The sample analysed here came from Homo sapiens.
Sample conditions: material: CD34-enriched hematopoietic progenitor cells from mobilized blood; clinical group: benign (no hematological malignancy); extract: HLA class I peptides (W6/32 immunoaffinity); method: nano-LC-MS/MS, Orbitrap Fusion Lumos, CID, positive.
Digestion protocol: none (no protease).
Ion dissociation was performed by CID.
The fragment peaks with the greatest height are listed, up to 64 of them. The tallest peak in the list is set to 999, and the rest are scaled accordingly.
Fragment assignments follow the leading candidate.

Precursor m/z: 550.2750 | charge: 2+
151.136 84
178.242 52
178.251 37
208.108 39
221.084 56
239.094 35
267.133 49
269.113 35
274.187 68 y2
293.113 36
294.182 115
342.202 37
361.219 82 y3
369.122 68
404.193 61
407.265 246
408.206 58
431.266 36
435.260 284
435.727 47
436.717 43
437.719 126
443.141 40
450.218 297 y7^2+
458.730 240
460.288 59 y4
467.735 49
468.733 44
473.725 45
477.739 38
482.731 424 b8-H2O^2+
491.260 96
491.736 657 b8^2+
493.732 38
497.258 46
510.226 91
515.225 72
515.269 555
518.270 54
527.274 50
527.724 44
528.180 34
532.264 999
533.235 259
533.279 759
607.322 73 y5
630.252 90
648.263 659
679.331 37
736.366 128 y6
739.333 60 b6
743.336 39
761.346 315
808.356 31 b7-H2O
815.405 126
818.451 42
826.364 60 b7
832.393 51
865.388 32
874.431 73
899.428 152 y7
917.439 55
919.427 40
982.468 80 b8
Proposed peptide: SLYEM[+15.9949]VSRV (confidence 0.99)
PTMs: oxidation on M5
Formula: C47H78N12O16S
Theoretical neutral mass: 1098.5379 Da
Share of listed intensity explained: 25%
Backbone bonds with an ion: 7 of 8
Protein: FACT complex subunit SSRP1 (SSRP1, Q08945)
Residues: 309-317
Measured neutral mass: 1098.535 Da
Residues the ladder does not order: S1-L2